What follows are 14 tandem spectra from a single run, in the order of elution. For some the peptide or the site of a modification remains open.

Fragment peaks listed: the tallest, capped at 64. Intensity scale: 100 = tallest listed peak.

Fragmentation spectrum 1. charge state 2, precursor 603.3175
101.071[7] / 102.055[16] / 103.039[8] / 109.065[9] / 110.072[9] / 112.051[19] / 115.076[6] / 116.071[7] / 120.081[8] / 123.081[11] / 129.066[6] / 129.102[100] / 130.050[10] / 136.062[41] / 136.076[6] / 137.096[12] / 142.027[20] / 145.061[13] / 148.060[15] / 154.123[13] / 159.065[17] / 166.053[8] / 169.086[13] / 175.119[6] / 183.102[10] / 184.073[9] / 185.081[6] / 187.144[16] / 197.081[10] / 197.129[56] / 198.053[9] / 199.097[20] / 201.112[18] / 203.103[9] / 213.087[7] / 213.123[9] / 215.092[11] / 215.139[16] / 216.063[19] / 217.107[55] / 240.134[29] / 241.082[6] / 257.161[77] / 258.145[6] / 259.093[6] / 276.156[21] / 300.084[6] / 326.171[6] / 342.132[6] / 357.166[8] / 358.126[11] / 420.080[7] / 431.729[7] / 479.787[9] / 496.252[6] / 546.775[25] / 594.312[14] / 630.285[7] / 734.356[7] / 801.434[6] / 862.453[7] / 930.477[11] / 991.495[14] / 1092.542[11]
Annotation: 148.060: y1; 276.156: y2; 734.356: y6; 862.453: y7; 431.729: y7++; 991.495: y8; 496.252: y8++; 1092.542: y9; 546.775: y9++; 215.139: b2; 801.434: b7; 930.477: b8; 130.050: y1-H2O; 258.145: y2-H2O; 197.129: b2-H2O; 326.171: b3-H2O; 187.144: a2; 594.312: precursor-H2O++; 102.055: immonium E
Potential peptides:
1. ITEKETVEKE - 0.99
Molecular formula: C51H88N12O21
Intensity explained: 28%
Taxon: Mus musculus
Precursor neutral mass: 1204.620 Da
Order taken from the database: E5-V7

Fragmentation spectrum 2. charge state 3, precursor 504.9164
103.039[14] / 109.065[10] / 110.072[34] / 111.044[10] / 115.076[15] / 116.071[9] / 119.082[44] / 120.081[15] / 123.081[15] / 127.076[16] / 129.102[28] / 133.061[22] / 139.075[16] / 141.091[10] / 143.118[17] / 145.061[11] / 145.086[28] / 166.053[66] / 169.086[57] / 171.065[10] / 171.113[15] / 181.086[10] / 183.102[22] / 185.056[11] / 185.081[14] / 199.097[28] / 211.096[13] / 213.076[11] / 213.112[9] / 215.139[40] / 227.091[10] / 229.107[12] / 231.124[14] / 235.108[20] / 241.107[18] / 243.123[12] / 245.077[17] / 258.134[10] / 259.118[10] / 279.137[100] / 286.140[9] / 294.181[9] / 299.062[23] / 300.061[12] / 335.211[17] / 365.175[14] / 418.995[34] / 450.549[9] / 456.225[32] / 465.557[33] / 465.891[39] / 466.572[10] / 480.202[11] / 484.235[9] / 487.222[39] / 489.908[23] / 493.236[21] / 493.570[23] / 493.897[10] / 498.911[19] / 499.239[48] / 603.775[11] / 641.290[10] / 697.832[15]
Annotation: 119.082: y1; 466.572: y12+++; 480.202: b8++; 641.290: b11++; 697.832: b12++; 603.775: b10-H2O++; 498.911: precursor-H2O+++; 499.239: precursor-NH3+++; 110.072: immonium H; 120.081: immonium F
Potential peptides:
1. DNHRSFSDKHGLT-(amid) - 0.90
Molecular formula: C63H97N23O21
Intensity explained: 16%
Taxon: Mus musculus
Precursor neutral mass: 1511.727 Da
Order taken from the database: N2-D8, K9-G11

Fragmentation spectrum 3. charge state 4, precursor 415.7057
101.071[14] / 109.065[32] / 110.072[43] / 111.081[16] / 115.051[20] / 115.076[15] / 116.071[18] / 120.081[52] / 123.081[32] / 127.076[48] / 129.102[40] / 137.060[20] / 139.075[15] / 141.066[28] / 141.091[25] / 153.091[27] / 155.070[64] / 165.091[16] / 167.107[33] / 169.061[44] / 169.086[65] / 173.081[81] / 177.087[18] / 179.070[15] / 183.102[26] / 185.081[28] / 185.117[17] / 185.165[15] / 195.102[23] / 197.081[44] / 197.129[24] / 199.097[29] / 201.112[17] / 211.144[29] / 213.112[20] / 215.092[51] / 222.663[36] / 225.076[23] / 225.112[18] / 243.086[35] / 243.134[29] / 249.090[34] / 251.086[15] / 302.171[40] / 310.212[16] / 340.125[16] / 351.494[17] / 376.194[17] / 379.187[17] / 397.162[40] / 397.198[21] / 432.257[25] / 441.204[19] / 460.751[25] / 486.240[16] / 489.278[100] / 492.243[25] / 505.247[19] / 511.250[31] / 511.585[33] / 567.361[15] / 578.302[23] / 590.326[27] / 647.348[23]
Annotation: 432.257: y4; 489.278: y5; 590.326: y6; 647.348: y7; 578.302: y11++; 492.243: y14+++; 511.250: y15+++; 169.061: b2-NH3; 340.125: b4-H2O; 441.204: b8-H2O++; 101.071: a1; 110.072: immonium H; 120.081: immonium F; 511.585: y15+++ isotope
Potential peptides:
1. QGGDFTRHNGTGGRSI - 0.90
Molecular formula: C67H106N26O24
Intensity explained: 26%
Taxon: Mus musculus
Precursor neutral mass: 1658.794 Da
Order taken from the database: G3-F5, T6-N9, G13-I16

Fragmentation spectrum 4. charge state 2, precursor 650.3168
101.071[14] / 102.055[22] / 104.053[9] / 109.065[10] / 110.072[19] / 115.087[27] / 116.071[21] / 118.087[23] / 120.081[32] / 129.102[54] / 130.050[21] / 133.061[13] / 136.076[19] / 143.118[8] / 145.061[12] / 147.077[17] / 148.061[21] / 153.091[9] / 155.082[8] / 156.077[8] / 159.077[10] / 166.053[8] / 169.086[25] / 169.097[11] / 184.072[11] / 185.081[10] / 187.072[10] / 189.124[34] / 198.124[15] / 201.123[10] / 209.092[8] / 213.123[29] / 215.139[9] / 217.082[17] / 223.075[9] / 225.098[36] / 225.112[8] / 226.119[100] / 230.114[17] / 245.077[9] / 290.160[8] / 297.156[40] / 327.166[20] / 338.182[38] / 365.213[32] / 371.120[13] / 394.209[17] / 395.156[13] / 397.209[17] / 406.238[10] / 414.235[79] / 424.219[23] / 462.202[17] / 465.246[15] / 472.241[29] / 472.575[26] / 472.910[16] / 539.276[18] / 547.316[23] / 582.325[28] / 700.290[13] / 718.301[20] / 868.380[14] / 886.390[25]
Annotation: 118.087: y1; 189.124: y2; 414.235: y4; 582.325: y6; 145.061: b2; 718.301: b8; 886.390: b10; 397.209: y4-NH3; 184.072: b3-H2O; 700.290: b8-H2O; 868.380: b10-H2O; 297.156: int. QPA; 327.166: int. TQP; 394.209: int. QPAP; 465.246: int. PAPQA; 101.071: immonium Q; 102.055: immonium E
Potential peptides:
1. GSGASETQPAPQAV - 0.90
Molecular formula: C53H86N16O22
Intensity explained: 31%
Taxon: Mus musculus
Precursor neutral mass: 1298.619 Da
Order taken from the database: G1-S2, G3-Q8, P9-A10, P11-Q12

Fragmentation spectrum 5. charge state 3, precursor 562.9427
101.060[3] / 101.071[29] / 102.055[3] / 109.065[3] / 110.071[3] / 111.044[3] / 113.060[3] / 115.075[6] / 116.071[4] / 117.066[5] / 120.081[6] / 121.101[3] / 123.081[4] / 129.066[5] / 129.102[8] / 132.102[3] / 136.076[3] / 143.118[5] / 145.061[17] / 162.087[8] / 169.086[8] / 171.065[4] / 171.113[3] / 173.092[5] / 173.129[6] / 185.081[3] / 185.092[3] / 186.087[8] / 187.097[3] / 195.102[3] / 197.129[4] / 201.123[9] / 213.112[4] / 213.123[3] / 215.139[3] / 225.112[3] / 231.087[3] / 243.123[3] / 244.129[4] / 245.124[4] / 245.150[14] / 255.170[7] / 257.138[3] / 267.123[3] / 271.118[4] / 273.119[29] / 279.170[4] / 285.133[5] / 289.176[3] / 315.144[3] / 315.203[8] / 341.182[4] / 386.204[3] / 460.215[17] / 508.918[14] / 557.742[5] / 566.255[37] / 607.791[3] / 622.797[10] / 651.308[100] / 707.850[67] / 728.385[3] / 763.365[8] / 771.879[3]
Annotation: 460.215: y7++; 566.255: y9++; 622.797: y10++; 651.308: y11++; 707.850: y12++; 771.879: y13++; 145.061: b2; 273.119: b3; 386.204: b4; 187.097: y3-H2O++; 557.742: y9-NH3++; 763.365: y13-NH3++; 117.066: a2; 245.124: a3; 143.118: int. LG-CO; 171.113: int. LG; 186.087: int. GQ; 101.071: immonium Q; 102.055: immonium E
Potential peptides:
1. SGQLGLPDEENRRES - 0.90
Molecular formula: C67H111N23O28
Intensity explained: 63%
Taxon: Mus musculus
Precursor neutral mass: 1685.806 Da
Order taken from the database: S1-G2, P7-D8, E9-S15

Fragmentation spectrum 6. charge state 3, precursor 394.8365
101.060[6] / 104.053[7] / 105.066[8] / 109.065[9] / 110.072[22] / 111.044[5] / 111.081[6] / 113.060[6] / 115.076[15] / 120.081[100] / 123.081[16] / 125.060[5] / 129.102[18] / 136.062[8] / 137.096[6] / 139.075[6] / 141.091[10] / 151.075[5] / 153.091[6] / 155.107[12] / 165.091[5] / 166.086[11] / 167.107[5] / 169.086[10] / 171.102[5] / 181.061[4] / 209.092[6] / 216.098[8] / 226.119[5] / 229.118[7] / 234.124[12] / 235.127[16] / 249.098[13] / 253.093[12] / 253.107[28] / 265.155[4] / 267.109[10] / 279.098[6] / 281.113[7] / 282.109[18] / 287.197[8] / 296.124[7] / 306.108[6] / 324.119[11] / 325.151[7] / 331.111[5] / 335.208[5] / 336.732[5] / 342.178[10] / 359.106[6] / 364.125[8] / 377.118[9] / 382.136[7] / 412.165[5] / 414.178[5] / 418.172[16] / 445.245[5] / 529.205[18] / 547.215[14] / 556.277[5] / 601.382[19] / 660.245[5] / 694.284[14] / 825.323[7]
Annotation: 166.086: y1; 281.113: y2; 418.172: y3; 547.215: y4; 694.284: y5; 825.323: y6; 529.205: y4-H2O; 364.125: int. EHD-H2O; 382.136: int. EHD; 414.178: int. FEH; 104.053: immonium M; 110.072: immonium H; 120.081: immonium F
Potential peptides:
1. NDKMFEHDF - 0.99
Molecular formula: C52H71N13O17S
Intensity explained: 35%
Taxon: Mus musculus
Precursor neutral mass: 1181.488 Da
Order taken from the database: N1-K3

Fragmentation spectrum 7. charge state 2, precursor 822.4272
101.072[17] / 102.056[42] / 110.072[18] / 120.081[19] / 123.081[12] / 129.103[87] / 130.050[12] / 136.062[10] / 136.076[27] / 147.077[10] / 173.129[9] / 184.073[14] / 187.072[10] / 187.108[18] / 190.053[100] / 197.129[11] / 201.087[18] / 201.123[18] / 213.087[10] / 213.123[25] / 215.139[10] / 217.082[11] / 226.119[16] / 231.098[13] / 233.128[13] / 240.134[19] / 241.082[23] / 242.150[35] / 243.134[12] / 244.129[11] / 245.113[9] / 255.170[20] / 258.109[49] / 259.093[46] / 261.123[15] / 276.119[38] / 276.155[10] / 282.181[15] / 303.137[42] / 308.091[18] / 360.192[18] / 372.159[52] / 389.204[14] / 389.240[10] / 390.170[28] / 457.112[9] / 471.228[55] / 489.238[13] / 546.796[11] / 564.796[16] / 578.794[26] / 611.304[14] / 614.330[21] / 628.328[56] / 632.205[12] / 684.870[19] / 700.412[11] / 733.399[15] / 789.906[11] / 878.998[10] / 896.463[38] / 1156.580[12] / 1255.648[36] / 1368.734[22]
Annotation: 276.119: y2; 389.204: y3; 226.119: b3; 733.399: b7; 896.463: b8; 1156.580: b10; 578.794: b10++; 1255.648: b11; 628.328: b11++; 1368.734: b12; 684.870: b12++; 130.050: y1-H2O; 258.109: y2-H2O; 259.093: y2-NH3; 101.072: a2; 360.192: int. PYV; 102.056: immonium E; 110.072: immonium H; 136.076: immonium Y
Potential peptides:
1. AGPHKEIYPYVIQE - 0.90
Molecular formula: C77H114N18O22
Intensity explained: 36%
Taxon: Mus musculus
Precursor neutral mass: 1642.840 Da
Order taken from the database: A1-P3, H4-I7, P9-Y10, Q13-E14

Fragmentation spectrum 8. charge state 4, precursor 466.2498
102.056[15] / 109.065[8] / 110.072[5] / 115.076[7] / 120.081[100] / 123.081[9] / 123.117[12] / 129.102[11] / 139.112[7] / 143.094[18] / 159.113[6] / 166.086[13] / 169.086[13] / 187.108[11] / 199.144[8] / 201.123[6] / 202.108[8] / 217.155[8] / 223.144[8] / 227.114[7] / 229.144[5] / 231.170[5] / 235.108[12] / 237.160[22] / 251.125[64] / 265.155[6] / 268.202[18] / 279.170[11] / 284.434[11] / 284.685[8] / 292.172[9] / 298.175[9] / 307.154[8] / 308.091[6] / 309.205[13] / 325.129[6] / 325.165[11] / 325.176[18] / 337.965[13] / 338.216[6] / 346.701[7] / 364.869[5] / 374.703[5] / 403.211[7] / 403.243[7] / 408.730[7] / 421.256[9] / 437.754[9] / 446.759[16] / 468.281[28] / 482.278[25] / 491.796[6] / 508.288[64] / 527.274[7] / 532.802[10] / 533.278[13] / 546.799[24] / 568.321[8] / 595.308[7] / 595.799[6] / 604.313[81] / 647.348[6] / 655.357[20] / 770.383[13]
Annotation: 166.086: y1; 265.155: y2; 421.256: y3; 508.288: y4; 655.357: y5; 770.383: y6; 346.701: b5++; 403.243: b6++; 446.759: b7++; 298.175: b7+++; 482.278: b8++; 546.799: b9++; 364.869: b9+++; 604.313: b10++; 403.211: b10+++; 533.278: b13+++; 437.754: b7-H2O++; 595.308: b10-H2O++; 595.799: b10-NH3++; 201.123: int. LS; 235.108: int. FS; 102.056: immonium E; 110.072: immonium H; 120.081: immonium F
Potential peptides:
1. RLERHLSAEDFSRVF - 0.99
Molecular formula: C82H128N26O24
Intensity explained: 52%
Taxon: Mus musculus
Precursor neutral mass: 1860.970 Da
Order taken from the database: R1-H5

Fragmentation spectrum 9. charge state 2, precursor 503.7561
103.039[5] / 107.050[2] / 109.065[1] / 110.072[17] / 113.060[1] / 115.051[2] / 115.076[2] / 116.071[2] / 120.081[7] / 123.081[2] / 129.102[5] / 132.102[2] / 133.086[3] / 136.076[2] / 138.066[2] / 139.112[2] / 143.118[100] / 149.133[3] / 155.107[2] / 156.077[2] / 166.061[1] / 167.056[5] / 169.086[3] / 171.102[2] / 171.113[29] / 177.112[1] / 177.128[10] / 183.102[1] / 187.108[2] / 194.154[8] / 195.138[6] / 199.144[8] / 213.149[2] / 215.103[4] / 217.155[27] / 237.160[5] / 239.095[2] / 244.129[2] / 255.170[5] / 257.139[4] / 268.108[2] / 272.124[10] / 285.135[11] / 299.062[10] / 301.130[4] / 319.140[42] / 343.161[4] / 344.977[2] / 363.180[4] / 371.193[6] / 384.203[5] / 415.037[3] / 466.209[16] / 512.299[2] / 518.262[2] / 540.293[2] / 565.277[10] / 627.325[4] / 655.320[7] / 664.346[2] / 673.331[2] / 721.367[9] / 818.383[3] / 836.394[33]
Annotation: 319.140: y2; 466.209: y3; 565.277: y4; 664.346: y5; 721.367: y6; 836.394: y7; 171.113: b2; 343.161: b4; 301.130: y2-H2O; 818.383: y7-H2O; 143.118: a2; 187.108: int. VD-CO; 199.144: int. VV; 215.103: int. VD; 257.139: int. FH-CO; 272.124: int. VDG; 285.135: int. FH; 371.193: int. VDGV; 384.203: int. VFH; 110.072: immonium H; 120.081: immonium F; 136.076: immonium Y
Potential peptides:
1. AVDGVVFHY - 0.99
Molecular formula: C48H67N11O13
Intensity explained: 67%
Taxon: Mus musculus
Precursor neutral mass: 1005.498 Da
Order taken from the database: A1-V2, H8-Y9

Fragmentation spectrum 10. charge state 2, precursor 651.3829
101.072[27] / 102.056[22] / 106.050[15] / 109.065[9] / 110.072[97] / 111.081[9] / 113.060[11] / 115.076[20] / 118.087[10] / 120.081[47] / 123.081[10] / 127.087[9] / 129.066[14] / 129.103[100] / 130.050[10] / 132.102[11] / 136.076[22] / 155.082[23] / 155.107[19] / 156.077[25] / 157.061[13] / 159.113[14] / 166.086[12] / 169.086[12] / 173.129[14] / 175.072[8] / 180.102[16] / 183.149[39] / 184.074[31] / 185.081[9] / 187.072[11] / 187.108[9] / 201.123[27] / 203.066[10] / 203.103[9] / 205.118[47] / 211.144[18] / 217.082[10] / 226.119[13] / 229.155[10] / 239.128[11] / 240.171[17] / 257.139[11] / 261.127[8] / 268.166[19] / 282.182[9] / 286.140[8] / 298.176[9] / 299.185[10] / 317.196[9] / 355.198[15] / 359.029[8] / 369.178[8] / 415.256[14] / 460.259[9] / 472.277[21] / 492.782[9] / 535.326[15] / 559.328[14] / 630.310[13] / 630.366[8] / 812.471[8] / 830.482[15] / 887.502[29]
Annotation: 118.087: y1; 205.118: y2; 415.256: y4; 472.277: y5; 261.127: b2; 460.259: b4; 559.328: b5; 630.366: b6; 830.482: b8; 887.502: b9; 492.782: b10++; 187.108: y2-H2O; 812.471: b8-H2O
Potential peptides:
1. LM(ox)KAVATVGPISV - 0.99
Molecular formula: C58H104N14O17S
Intensity explained: 18%
Precursor neutral mass: 1300.751 Da
Order taken from the database: L1-M2, K3-A4, T7-V8

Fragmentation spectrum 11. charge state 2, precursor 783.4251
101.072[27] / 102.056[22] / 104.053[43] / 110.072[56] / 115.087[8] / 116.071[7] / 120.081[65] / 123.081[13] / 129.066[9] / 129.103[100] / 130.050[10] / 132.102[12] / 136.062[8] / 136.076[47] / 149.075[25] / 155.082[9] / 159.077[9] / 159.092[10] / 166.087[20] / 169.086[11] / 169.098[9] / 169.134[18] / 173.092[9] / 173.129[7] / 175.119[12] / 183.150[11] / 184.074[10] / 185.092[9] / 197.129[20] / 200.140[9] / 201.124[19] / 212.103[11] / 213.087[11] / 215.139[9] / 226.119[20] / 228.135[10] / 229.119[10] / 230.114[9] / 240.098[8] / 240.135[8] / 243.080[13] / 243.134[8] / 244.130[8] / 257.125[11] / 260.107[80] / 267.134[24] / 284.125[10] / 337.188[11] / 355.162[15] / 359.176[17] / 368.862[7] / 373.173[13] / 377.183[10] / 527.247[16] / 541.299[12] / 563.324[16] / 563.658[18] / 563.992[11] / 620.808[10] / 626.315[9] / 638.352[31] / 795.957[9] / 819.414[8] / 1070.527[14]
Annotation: 166.087: y1; 267.134: y2; 260.107: b2; 359.176: b3; 377.183: y3-H2O; 243.080: b2-NH3; 101.072: immonium Q; 104.053: immonium M; 120.081: immonium F
Potential peptides:
1. MQVTLKTLQQQTF - 0.90
Molecular formula: C69H116N18O21S
Intensity explained: 27%
Taxon: Mus musculus
Precursor neutral mass: 1564.836 Da
Order taken from the database: M1-Q2, T4-Q11

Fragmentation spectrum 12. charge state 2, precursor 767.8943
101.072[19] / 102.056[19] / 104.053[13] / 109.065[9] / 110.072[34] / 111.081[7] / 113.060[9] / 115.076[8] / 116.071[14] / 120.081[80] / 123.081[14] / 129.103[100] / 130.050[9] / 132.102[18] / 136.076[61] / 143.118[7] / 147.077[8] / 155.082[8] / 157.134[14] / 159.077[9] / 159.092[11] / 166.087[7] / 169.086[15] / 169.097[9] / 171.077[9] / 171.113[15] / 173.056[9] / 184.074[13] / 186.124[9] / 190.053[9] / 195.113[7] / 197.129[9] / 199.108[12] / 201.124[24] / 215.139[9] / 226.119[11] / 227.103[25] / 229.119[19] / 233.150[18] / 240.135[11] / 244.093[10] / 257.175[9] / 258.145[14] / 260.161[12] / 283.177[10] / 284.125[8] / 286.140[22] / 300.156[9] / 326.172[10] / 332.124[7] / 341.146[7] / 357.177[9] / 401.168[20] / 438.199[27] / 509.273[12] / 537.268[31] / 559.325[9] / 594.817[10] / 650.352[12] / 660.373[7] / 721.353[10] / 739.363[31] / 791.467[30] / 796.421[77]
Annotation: 147.077: y2; 260.161: y3; 796.421: y8; 244.093: b2; 357.177: b3; 739.363: b7; 721.353: b7-H2O; 101.072: a1; 102.056: immonium E
Potential peptides:
1. QDLGPEVPPENVLGA - 0.80
2. DQLGPEVPPENVLGA - 0.05
The order of two neighbouring residues is in doubt.
Precursor neutral mass: 1533.774 Da

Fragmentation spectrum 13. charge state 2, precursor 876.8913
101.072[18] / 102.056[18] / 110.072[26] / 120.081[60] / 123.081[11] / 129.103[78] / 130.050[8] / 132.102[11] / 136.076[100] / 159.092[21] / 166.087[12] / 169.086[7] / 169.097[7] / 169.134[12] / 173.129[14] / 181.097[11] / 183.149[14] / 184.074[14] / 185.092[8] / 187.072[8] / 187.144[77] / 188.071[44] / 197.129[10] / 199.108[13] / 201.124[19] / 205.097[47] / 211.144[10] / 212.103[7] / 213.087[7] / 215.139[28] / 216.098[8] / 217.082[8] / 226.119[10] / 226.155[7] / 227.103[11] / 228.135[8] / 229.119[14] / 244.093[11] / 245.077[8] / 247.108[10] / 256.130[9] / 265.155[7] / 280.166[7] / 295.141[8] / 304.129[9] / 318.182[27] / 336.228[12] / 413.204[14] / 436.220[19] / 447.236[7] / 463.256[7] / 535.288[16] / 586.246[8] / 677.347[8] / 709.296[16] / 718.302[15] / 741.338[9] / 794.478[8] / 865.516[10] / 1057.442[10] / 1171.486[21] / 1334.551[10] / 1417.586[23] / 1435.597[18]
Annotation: 205.097: y1; 318.182: y2; 447.236: b4; 741.338: b6; 1057.442: b10; 1171.486: b12; 586.246: b12++; 1334.551: b13; 1435.597: b14; 718.302: b14++; 169.097: b2-NH3; 1417.586: b14-H2O; 709.296: b14-H2O++; 120.081: immonium F; 136.076: immonium Y; 159.092: immonium W
Potential peptides:
1. KGNFFM(ox)GGSDGGYTIW - 0.90
Molecular formula: C80H109N19O24S
Intensity explained: 36%
Taxon: Mus musculus
Precursor neutral mass: 1751.768 Da
Order taken from the database: K1-F4, F5-M6, G7-D10

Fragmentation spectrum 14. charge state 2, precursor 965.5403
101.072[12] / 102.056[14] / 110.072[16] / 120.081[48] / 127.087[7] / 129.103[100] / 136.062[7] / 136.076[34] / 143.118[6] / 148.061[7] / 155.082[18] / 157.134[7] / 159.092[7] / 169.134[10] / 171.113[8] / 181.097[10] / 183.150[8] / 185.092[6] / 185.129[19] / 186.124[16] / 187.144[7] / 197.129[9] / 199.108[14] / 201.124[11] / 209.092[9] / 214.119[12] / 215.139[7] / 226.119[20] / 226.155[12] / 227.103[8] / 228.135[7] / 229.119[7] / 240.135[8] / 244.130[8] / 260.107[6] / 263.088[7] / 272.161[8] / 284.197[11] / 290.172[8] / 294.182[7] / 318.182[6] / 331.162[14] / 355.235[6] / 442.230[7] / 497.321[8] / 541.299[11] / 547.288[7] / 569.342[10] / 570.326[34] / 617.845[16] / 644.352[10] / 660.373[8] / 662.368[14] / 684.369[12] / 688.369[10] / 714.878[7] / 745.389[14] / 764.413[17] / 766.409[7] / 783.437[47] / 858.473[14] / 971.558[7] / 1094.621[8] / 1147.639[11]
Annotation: 290.172: y3; 1147.639: y12; 214.119: b2; 569.342: b5; 684.369: b6; 783.437: b7; 1094.621: b10; 662.368: b13++; 764.413: b15++; 272.161: y3-H2O; 660.373: y7-H2O; 766.409: b7-NH3; 617.845: b12-H2O++; 186.124: a2; 284.197: int. GIL; 318.182: int. FGI; 355.235: int. GILA; 442.230: int. QVDV; 541.299: int. PTLTGA; 101.072: immonium Q; 120.081: immonium F
Potential peptides:
1. NVKQVDVPTLTGAFGILAS - 0.90
Molecular formula: C87H144N22O27
Intensity explained: 35%
Taxon: Mus musculus
Precursor neutral mass: 1929.066 Da
Order taken from the database: N1-V2, K3-V5, P8-L10, T11-A13, F14-G15, L17-S19

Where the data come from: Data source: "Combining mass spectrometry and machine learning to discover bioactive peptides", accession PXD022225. Sample from Mus musculus. Sample details: material: brain; strain: C57BL/KS; genotype: Lepr db/+; health: lean control; time: age 15 weeks. The peptides were not produced by a protease digestion step. Precursors were fragmented using HCD.